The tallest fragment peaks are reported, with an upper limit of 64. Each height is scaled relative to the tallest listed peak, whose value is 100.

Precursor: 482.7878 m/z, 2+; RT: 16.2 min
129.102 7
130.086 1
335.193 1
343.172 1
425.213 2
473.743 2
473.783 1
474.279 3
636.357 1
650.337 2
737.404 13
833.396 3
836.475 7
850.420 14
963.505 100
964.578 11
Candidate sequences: {"KVTTSITSK": 0.90, "KVTSTTTVK": 0.05}
Another sequence also explains some of the peaks.
Elemental formula: C41H77N11O15
Error: +1.0 ppm
Share of listed intensity explained: 21%
From protein: FYN-binding protein 1 (FYB1, O15117)
Protein positions: 712-720
Species: Homo sapiens
Precursor neutral mass: 963.561 Da
Residues the ladder does not order: T4-I6, T7-K9
Fragment matches under the best match: y_3 = 335.19, y_6 = 636.36, y_7 = 737.40, y_8 = 836.48, y_1-H2O = 129.10, y_1-NH3 = 130.09, precursor-H2O 2+ = 473.78, precursor-NH3 2+ = 474.28

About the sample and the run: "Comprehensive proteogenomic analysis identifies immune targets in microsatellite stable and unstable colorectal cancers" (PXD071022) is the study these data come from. In terms of species, the sample is from Homo sapiens. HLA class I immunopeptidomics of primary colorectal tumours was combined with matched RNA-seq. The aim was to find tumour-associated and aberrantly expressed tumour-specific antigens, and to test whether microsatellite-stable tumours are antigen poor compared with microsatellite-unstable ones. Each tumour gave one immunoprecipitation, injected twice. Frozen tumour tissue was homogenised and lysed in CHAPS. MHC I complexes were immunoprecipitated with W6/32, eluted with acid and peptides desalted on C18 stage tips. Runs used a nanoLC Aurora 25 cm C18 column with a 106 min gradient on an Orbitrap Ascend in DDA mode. Data were acquired on peptides that had not been treated with a protease. The instrument used was Orbitrap Ascend.